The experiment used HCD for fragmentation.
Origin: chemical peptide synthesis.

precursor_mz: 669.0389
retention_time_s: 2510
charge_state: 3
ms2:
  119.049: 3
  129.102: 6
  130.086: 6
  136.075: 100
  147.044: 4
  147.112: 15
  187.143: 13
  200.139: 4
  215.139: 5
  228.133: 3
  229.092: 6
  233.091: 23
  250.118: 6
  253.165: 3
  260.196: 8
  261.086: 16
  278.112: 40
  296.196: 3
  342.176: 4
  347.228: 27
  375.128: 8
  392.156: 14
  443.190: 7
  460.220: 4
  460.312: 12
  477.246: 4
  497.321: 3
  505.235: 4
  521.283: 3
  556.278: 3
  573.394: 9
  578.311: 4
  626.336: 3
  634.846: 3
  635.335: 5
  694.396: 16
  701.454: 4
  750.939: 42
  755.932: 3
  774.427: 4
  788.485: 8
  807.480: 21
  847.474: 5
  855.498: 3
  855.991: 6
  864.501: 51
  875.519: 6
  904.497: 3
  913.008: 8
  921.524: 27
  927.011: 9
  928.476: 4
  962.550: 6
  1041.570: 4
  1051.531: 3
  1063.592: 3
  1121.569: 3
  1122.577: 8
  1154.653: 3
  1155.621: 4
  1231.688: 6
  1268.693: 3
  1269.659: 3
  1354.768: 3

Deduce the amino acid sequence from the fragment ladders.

Given a precursor m/z of 669.0389 and a charge of 3+, the neutral mass equals 2004.095 Da.

y-ion ladder, read starting at the C-terminus, from H2O plus a proton (19.018):
y1 147.112: +128.094 = K
y2 260.196: +113.084 = L/I
y3 347.228: +87.032 = S
y4 460.312: +113.084 = L/I
y5 573.394: +113.082 = L/I
y6 701.454: +128.060 = Q
y7 788.485: +87.031 = S
y8 875.519: +87.034 = S
y9 962.550: +87.031 = S
y10 1063.592: +101.042 = T
y12 1231.688: +168.096 = tentatively A + P, order unknown
What remains between the final y ion and the whole peptide (MH+)? 773.41 = a stretch of undetermined residues

b series, N-terminal end first, starting from the mass of a proton (1.007):
b2 278.112: +277.105 = tentatively N + Y, order unknown
b3 392.156: +114.044 = N
b4 505.235: +113.079 = L/I
b6 774.427: +269.192 = tentatively L/I + R, order unknown

Reading, N- to C-terminus: [277.105 Da]NL[269.192 Da][168.096 Da]TSSSQLLSLK (unresolved stretches are given as masses). Leu and Ile weigh the same, so both are written L.

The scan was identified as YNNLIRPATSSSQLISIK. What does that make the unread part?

277.105: YN, 277.106 by calculation
269.192: IR, 269.185 by calculation
168.096: PA, 168.090 by calculation
Its calculated mass is 2004.100 Da, and the precursor gives 2004.095.

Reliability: confident
Labelled peaks:
ion	m/z
y(1)-H2O	129.102
y(1)-NH3	130.086
imm. Y	136.075
y(1)	147.112
int NL-CO	200.139
int NL	228.133
int NN	229.092
a(2)	250.118
y(2)	260.196
b(2)-NH3	261.086
b(2)	278.112
int NNL	342.176
y(3)	347.228
b(3)-NH3	375.128
b(3)	392.156
y(4)	460.312
a(4)	477.246
int NLIR	497.321
b(4)	505.235
y(5)	573.394
y(13) 2+	694.396
y(6)	701.454
y(14) 2+	750.939
b(6)	774.427
y(7)	788.485
y(15) 2+	807.480
y(16)-H2O 2+	855.498
y(16)-NH3 2+	855.991
y(16) 2+	864.501
y(8)	875.519
y(17)-NH3 2+	913.008
y(17) 2+	921.524
y(9)	962.550
y(10)	1063.592
y(12)	1231.688